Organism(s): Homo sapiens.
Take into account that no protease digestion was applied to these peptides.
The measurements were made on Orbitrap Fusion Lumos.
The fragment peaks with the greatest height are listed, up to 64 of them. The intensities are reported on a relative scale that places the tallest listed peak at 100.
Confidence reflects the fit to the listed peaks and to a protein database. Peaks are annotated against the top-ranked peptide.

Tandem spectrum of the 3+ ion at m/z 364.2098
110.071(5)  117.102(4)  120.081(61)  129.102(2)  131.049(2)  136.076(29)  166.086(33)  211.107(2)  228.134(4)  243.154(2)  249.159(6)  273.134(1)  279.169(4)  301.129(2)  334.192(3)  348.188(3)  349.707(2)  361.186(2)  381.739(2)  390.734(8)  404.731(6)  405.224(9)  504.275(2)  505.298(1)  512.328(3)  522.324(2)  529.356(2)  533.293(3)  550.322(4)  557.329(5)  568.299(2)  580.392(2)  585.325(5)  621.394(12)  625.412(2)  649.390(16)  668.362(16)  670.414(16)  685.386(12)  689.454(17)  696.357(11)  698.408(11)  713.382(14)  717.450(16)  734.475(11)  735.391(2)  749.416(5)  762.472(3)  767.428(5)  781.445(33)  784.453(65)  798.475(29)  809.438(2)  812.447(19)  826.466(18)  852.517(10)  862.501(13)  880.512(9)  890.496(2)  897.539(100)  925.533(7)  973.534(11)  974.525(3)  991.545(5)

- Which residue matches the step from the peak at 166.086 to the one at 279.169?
  The separation is 113.083, consistent with leucine or isoleucine (L/I) at residue mass 113.084.

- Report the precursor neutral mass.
  1089.608 Da, i.e. (m/z − 1.00728) × 3.

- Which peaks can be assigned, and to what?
  166.086 = y1 +F, 279.169 = y2 +L, 735.391 = y5 +RHY, 991.545 = y7 +QK, 228.134 = b2 +VQ, 512.328 = b4 +KR, 649.390 = b5 +H, 812.447 = b6 +Y, 925.533 = b7 +L, 974.525 = y7-NH3, 211.107 = b2-NH3, 621.394 = a5, 784.453 = a6, 897.539 = a7, 550.322 = internal QKRH, 585.325 = internal KRHY, 110.071 = imm(H), 120.081 = imm(F), 136.076 = imm(Y)

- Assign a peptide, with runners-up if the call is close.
  VQKRHYLF
Match confidence: confident

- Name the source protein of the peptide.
  ATP synthase peripheral stalk subunit b, mitochondrial (ATP5PB, P24539), residues 160 to 167.

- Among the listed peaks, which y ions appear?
  y1, y2, y5 and y7.